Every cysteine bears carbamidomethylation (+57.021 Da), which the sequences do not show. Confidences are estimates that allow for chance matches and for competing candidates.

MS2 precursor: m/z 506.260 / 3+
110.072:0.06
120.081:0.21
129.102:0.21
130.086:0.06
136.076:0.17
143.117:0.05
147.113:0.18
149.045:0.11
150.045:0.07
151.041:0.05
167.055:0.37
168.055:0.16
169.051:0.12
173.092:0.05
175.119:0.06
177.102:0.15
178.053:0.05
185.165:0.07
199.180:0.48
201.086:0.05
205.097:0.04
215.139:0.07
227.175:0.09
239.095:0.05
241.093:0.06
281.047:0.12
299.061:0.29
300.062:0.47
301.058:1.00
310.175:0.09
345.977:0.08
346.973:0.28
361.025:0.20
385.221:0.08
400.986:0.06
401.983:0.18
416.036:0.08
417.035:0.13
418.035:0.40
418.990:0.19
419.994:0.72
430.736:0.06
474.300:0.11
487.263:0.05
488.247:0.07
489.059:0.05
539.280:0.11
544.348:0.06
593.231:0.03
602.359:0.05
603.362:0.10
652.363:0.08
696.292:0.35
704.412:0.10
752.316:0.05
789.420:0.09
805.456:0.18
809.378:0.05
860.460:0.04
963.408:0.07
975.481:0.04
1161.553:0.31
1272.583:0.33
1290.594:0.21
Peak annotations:
| m/z | ion |
|---|---|
| 110.072 | immonium H |
| 129.102 | y1-H2O |
| 130.086 | y1-NH3 |
| 136.076 | immonium Y |
| 147.113 | y1 |
| 199.180 | a2 |
| 227.175 | b2 |
| 310.175 | y2 |
| 430.736 | y7(2+) |
| 488.247 | y8(2+) |
| 539.280 | y4 |
| 652.363 | y5 |
| 789.420 | y6 |
| 860.460 | y7 |
| 975.481 | y8 |
| 1161.553 | y10 |
| 1272.583 | y11-H2O |
| 1290.594 | y11 |
Putative peptide: LLEGEDAHLTQYK
Match confidence: near certain, 99%
Mods: none
Bonds covered: 9 of 12
Observed mass: 1515.758 Da
Order taken from the database: G4-E5, T10-Q11

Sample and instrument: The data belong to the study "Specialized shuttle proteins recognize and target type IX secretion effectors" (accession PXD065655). Species sampled: Flavobacterium johnsoniae. Cells cross-linked with DSSO, lysed in DDM, anti-GFP agarose pull-down, short SDS-PAGE stacking, in-gel trypsin digest; nanoLC C18 50 cm, Q Exactive Plus, data-dependent top-10 HCD, label-free quantification. Experimental condition: strain: CJ1827 (streptomycin-resistant derivative of ATCC 17061); material: cell lysate; medium: Casitone Yeast Extract (CYE); extract: anti-GFP co-immunoprecipitation after DSSO cross-linking. enzyme=trypsin. What were the spectra measured on? Q Exactive Plus. Note that fragments of known charge are reported as if singly charged.